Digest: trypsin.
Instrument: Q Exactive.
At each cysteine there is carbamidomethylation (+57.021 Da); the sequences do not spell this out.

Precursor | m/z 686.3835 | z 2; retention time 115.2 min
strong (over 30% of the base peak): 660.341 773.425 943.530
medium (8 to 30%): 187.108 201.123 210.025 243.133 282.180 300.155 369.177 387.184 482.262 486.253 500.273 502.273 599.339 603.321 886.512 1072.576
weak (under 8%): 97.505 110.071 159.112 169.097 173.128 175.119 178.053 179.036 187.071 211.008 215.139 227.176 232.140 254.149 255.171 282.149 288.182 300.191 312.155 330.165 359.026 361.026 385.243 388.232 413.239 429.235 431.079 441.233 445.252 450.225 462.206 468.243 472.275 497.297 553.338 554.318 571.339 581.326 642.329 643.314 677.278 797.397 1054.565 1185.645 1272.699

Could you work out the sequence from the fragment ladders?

With m/z 686.3835 and charge 2+, the precursor has a neutral mass of 1370.752 Da.

y ions, from the C-terminus, starting at water plus a proton (19.018):
y1 175.119: +156.101 = R
y2 232.140: +57.021 = G
y(n) 388.232: +156.092 = a gap (could be R, or G + V, in either order)
y(n) 445.252: +57.020 = G
y(n) 502.273: +57.021 = G
y(n) 603.321: +101.048 = T
y(n) 660.341: +57.020 = G
y(n) 773.425: +113.084 = L/I
y(n) 886.512: +113.087 = L/I
y(n) 943.530: +57.018 = G
y(n) 1072.576: +129.046 = E
y(n) 1185.645: +113.069 = L/I
Remaining mass between the last y ion and MH+: 186.11 = a gap (could be S + V, in either order)

The b ions, taken from the N-terminus, build up from a proton (1.007):
b2 187.108: +186.101 = a gap (could be S + V, in either order)
b3 300.191: +113.083 = L/I
b4 429.235: +129.044 = E
b5 486.253: +57.018 = G
b6 599.339: +113.086 = L/I

These steps get as far as [186.101 Da]LEGLLGTGG[156.092 Da]GR, leaving the gaps open. Leu and Ile weigh the same, so both are written L.

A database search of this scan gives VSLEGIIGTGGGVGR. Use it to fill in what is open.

VS accounts for the 186.101 gap (calc. 186.100).
GV accounts for the 156.092 gap (calc. 156.090).
Peptide mass: 1370.752 Da (calculated).

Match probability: 99%
Identified fragments: 175.119 (y1), 232.140 (y2), 388.232 (y4), 445.252 (y5), 502.273 (y6), 603.321 (y7), 660.341 (y8), 773.425 (y9), 886.512 (y10), 943.530 (y11), 472.275 (y11++), 1072.576 (y12), 1185.645 (y13), 1272.699 (y14), 187.108 (b2), 300.191 (b3), 429.235 (b4), 486.253 (b5), 599.339 (b6), 642.329 (y8-H2O), 643.314 (y8-NH3), 1054.565 (y12-H2O), 169.097 (b2-H2O), 282.180 (b3-H2O), 468.243 (b5-H2O), 581.326 (b6-H2O), 159.112 (a2), 173.128 (internal SL-CO), 187.071 (internal EG), 201.123 (internal SL), 215.139 (internal LE-CO), 227.176 (internal II), 243.133 (internal LE), 300.155 (internal LEG), 312.155 (internal SLE-H2O), 330.165 (internal SLE), 385.243 (internal IIGT), 387.184 (internal SLEG), 413.239 (internal LEGI)